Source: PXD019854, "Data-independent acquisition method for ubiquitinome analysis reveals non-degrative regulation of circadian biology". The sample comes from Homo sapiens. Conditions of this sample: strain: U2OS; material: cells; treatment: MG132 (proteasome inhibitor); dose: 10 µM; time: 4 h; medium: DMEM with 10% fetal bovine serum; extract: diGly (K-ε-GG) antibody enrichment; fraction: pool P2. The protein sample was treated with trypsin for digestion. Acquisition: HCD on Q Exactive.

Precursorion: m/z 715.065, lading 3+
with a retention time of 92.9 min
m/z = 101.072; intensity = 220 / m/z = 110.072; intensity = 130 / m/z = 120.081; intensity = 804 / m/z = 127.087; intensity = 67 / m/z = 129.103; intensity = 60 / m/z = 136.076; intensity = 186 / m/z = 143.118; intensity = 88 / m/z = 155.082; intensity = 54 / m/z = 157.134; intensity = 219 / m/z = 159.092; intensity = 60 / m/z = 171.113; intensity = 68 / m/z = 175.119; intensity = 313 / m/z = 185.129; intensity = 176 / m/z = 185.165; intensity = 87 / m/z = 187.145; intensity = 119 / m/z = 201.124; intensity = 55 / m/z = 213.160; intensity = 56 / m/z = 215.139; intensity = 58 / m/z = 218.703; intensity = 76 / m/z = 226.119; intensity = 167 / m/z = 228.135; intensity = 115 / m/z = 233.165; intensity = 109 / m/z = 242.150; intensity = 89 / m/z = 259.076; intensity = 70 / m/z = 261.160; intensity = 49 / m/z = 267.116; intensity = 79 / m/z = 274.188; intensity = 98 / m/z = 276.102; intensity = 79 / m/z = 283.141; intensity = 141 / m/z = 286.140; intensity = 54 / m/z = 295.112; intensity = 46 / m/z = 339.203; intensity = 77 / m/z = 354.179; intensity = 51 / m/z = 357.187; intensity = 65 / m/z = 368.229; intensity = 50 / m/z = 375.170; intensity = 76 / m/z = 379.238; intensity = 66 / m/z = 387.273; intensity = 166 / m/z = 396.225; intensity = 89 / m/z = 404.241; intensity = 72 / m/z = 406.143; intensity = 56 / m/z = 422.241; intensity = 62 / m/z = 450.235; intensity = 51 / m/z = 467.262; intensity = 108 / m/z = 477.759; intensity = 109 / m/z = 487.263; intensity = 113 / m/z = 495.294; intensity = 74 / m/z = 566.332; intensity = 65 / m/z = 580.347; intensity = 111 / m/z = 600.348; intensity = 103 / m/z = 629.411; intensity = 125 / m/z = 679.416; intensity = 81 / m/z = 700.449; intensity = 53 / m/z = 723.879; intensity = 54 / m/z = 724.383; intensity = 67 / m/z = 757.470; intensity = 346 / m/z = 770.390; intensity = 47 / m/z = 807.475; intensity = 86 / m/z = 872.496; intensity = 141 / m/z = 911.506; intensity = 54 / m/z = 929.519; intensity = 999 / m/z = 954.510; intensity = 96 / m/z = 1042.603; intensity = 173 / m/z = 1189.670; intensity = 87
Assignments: 101.072 -> imm. Q, 120.081 -> imm. F, 127.087 -> internal GP-CO, 143.118 -> internal IG-CO, 155.082 -> internal GP, 157.134 -> a2+, 171.113 -> internal IG, 175.119 -> y1+, 185.129 -> b2+, 185.165 -> internal LV-CO, 213.160 -> internal LV, 226.119 -> internal PQ, 228.135 -> internal VQ, 233.165 -> internal FI-CO, 242.150 -> b3+, 261.160 -> internal FI, 267.116 -> internal M[+15.9949]F-CO, 274.188 -> y2+, 276.102 -> internal QM[+15.9949], 283.141 -> internal GPQ, 286.140 -> internal IGD, 295.112 -> internal M[+15.9949]F, 339.203 -> b4+, 354.179 -> internal AGPQ, 375.170 -> internal VQM[+15.9949], 379.238 -> y6++, 387.273 -> y3+, 396.225 -> internal GPQL, 450.235 -> b5-NH3+, 467.262 -> b5+, 566.332 -> internal PQLVQ, 580.347 -> b6+, 629.411 -> y4+, 679.416 -> b7+, 700.449 -> y5+, 723.879 -> y12-H2O++, 724.383 -> y12-H2O++ M+1, 757.470 -> y6+, 807.475 -> b8+, 872.496 -> y7+, 911.506 -> y8-H2O+, 929.519 -> y8+, 954.510 -> b9+, 1042.603 -> y9+, 1189.670 -> y10+
Proposed peptide: LAGPQLVQM[+15.9949]FIGDGAK[+114.0429]LVR
Posterior probability: 99%
Theoretical neutral mass: 2142.1619 Da
Intensity explained: 80%
Backbone bonds with an ion: 17 of 18
From protein: 26S proteasome regulatory subunit 6A (PSMC3, P17980)
Protein positions: 251-269
Measured neutral mass: 2142.173 Da